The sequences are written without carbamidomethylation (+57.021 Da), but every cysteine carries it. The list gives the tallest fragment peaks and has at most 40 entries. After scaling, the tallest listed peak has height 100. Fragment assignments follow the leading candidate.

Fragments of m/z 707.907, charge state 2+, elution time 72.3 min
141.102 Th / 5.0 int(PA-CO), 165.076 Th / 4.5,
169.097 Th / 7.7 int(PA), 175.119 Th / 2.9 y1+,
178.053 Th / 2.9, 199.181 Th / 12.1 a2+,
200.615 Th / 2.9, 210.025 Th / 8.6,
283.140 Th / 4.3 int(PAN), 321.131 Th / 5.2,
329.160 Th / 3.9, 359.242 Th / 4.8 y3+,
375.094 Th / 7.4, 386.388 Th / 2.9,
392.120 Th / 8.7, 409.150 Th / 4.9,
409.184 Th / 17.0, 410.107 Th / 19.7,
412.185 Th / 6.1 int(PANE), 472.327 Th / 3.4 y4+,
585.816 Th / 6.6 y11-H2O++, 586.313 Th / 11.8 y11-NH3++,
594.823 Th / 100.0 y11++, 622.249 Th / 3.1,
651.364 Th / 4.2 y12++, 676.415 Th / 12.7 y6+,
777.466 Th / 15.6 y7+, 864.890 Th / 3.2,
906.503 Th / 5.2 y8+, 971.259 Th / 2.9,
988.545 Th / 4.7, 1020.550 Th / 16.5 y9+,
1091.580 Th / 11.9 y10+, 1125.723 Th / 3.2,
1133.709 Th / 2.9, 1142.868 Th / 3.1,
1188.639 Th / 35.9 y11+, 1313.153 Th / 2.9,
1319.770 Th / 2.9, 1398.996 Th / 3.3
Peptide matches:
- ILPANETGFIAIR | 99%
Modifications: none
Molecular formula: C65H107N17O18
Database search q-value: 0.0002
Residues the ladder does not order: G8-F9, A11-I12

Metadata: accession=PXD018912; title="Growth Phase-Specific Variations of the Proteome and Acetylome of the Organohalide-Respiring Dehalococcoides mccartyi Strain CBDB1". In terms of species, the sample is from Dehalococcoides mccartyi CBDB1. Sample details: strain: CBDB1; material: cells; medium: carbonate-buffered synthetic medium with acetate, hydrogen and 1,2,3-trichlorobenzene. Digestion protease: trypsin.